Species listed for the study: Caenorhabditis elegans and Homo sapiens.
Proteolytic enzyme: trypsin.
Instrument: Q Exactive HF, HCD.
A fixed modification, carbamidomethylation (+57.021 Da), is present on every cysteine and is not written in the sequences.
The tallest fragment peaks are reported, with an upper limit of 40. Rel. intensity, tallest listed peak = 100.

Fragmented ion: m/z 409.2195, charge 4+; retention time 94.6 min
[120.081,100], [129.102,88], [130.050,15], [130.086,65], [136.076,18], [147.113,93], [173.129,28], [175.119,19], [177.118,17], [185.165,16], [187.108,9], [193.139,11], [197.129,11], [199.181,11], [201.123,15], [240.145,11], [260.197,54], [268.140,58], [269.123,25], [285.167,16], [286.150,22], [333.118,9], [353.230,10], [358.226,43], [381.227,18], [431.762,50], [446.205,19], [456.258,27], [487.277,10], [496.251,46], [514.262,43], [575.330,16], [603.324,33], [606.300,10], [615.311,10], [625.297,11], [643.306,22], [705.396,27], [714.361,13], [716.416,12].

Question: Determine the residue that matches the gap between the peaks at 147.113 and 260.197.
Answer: With a residue mass of 113.084, leucine or isoleucine (L/I) matches the gap of 113.084.

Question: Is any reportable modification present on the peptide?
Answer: No reportable modification.

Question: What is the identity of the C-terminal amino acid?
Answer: Lysine, i.e. K.

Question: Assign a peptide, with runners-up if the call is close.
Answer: ERIDEEFGRIELK
Estimated probability: 99%

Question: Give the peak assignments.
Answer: {"Imm-F": 120.081, "y(1)-H2O": 129.102, "y(1)-NH3": 130.086, "y(1)": 147.113, "y(2)": 260.197, "b(2)-H2O": 268.140, "b(2)-NH3": 269.123, "b(2)": 286.150, "y(6)^2+": 358.226, "b(3)-H2O": 381.227, "y(7)^2+": 431.762, "int. GRIE": 456.258, "y(8)-H2O^2+": 487.277, "b(4)-H2O": 496.251, "b(4)": 514.262, "a(5)": 615.311, "b(5)-H2O": 625.297, "b(5)": 643.306}